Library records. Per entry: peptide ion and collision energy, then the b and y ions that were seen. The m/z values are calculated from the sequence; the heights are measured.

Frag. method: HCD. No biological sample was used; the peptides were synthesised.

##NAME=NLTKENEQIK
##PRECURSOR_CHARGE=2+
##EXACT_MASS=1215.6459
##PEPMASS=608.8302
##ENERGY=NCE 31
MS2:
moz: 147.113, i: 27, annotation: y1
moz: 228.134, i: 40, annotation: b2
moz: 260.197, i: 15, annotation: y2
moz: 329.182, i: 15, annotation: b3
moz: 388.255, i: 5, annotation: y3
moz: 415.206, i: 2, annotation: b7²⁺
moz: 444.743, i: 12, annotation: y7²⁺
moz: 479.235, i: 2, annotation: b8²⁺
moz: 495.267, i: 52, annotation: y8²⁺
moz: 517.298, i: 4, annotation: y4
moz: 551.809, i: 22, annotation: y9²⁺
moz: 586.320, i: 6, annotation: b5
moz: 631.341, i: 18, annotation: y5
moz: 700.362, i: 1, annotation: b6
moz: 760.384, i: 51, annotation: y6
moz: 829.405, i: 8, annotation: b7
moz: 888.479, i: 51, annotation: y7
moz: 957.464, i: 14, annotation: b8
moz: 989.526, i: 100, annotation: y8
moz: 1070.548, i: 5, annotation: b9

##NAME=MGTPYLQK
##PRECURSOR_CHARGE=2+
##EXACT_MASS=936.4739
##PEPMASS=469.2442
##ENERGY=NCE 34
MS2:
moz: 147.113, i: 57, annotation: y1
moz: 189.069, i: 51, annotation: b2
moz: 275.171, i: 24, annotation: y2
moz: 290.117, i: 23, annotation: b3
moz: 324.689, i: 27, annotation: y5²⁺
moz: 388.255, i: 40, annotation: y3
moz: 551.319, i: 29, annotation: y4
moz: 648.372, i: 100, annotation: y5
moz: 749.419, i: 14, annotation: y6
moz: 806.441, i: 42, annotation: y7

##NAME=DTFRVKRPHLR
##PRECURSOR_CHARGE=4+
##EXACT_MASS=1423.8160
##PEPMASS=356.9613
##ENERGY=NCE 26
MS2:
moz: 175.119, i: 2, annotation: y1
moz: 217.082, i: 3, annotation: b2
moz: 288.203, i: 2, annotation: y2
moz: 339.712, i: 1, annotation: y5²⁺
moz: 354.565, i: 6, annotation: y8³⁺
moz: 403.588, i: 100, annotation: y9³⁺
moz: 403.759, i: 4, annotation: y6²⁺
moz: 437.270, i: 47, annotation: y10³⁺
moz: 453.293, i: 5, annotation: y7²⁺
moz: 522.315, i: 2, annotation: y4

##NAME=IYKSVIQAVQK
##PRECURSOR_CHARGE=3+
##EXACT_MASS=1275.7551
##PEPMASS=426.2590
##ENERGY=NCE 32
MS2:
moz: 147.113, i: 51, annotation: y1
moz: 275.171, i: 73, annotation: y2
moz: 277.155, i: 15, annotation: b2
moz: 287.171, i: 2, annotation: y5²⁺
moz: 374.240, i: 58, annotation: y3
moz: 405.250, i: 10, annotation: b3
moz: 445.277, i: 97, annotation: y4
moz: 452.269, i: 2, annotation: b8²⁺
moz: 492.282, i: 28, annotation: b4
moz: 500.811, i: 27, annotation: y9²⁺
moz: 573.336, i: 100, annotation: y5
moz: 582.343, i: 10, annotation: y10²⁺
moz: 591.350, i: 37, annotation: b5
moz: 686.420, i: 33, annotation: y6
moz: 704.434, i: 10, annotation: b6
moz: 785.488, i: 15, annotation: y7
moz: 872.520, i: 68, annotation: y8
moz: 1000.615, i: 2, annotation: y9

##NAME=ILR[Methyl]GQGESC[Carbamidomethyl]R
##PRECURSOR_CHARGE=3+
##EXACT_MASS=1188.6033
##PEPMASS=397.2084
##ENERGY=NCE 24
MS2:
moz: 175.119, i: 2, annotation: y1
moz: 211.594, i: 2, annotation: y3²⁺
moz: 227.175, i: 2, annotation: b2
moz: 291.690, i: 1, annotation: b5²⁺
moz: 335.150, i: 3, annotation: y2
moz: 384.722, i: 2, annotation: b7²⁺
moz: 422.182, i: 22, annotation: y3
moz: 454.314, i: 1, annotation: b4
moz: 482.225, i: 33, annotation: y8²⁺
moz: 538.767, i: 100, annotation: y9²⁺
moz: 551.224, i: 5, annotation: y4
moz: 582.372, i: 4, annotation: b5
moz: 608.246, i: 12, annotation: y5
moz: 639.394, i: 4, annotation: b6

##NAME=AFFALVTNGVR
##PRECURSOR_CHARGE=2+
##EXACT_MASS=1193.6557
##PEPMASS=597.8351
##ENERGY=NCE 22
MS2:
moz: 175.119, i: 8, annotation: y1
moz: 219.113, i: 44, annotation: b2
moz: 274.187, i: 3, annotation: y2
moz: 331.209, i: 9, annotation: y3
moz: 366.181, i: 41, annotation: b3
moz: 379.730, i: 4, annotation: y7²⁺
moz: 437.218, i: 45, annotation: b4
moz: 445.252, i: 20, annotation: y4
moz: 488.782, i: 40, annotation: y9²⁺
moz: 546.299, i: 75, annotation: y5
moz: 550.302, i: 40, annotation: b5
moz: 562.317, i: 4, annotation: y10²⁺
moz: 645.368, i: 100, annotation: y6
moz: 649.371, i: 24, annotation: b6
moz: 750.419, i: 5, annotation: b7
moz: 758.452, i: 66, annotation: y7
moz: 829.489, i: 48, annotation: y8
moz: 864.461, i: 1, annotation: b8
moz: 921.483, i: 2, annotation: b9
moz: 976.557, i: 38, annotation: y9
moz: 1020.551, i: 2, annotation: b10

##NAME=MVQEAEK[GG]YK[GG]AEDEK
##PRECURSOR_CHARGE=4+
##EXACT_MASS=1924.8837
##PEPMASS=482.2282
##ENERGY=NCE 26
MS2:
moz: 147.113, i: 17, annotation: y1
moz: 231.116, i: 48, annotation: b2
moz: 276.155, i: 69, annotation: y2
moz: 296.135, i: 4, annotation: y5²⁺
moz: 359.175, i: 26, annotation: b3
moz: 391.182, i: 24, annotation: y3
moz: 417.204, i: 26, annotation: y6²⁺
moz: 445.884, i: 5, annotation: b9³⁺
moz: 456.553, i: 3, annotation: y9³⁺
moz: 465.721, i: 9, annotation: b7²⁺
moz: 469.563, i: 4, annotation: b10³⁺
moz: 480.232, i: 7, annotation: y10³⁺
moz: 488.217, i: 53, annotation: b4
moz: 498.735, i: 56, annotation: y7²⁺
moz: 520.225, i: 37, annotation: y4
moz: 523.246, i: 3, annotation: y11³⁺
moz: 547.253, i: 7, annotation: b8²⁺
moz: 550.919, i: 5, annotation: b12³⁺
moz: 559.254, i: 23, annotation: b5
moz: 565.932, i: 21, annotation: y12³⁺
moz: 591.262, i: 100, annotation: y5
moz: 598.955, i: 45, annotation: y13³⁺
moz: 619.804, i: 72, annotation: y8²⁺
moz: 684.326, i: 29, annotation: y9²⁺
moz: 719.844, i: 26, annotation: y10²⁺
moz: 784.365, i: 38, annotation: y11²⁺
moz: 833.400, i: 11, annotation: y6
moz: 848.395, i: 11, annotation: y12²⁺
moz: 996.463, i: 10, annotation: y7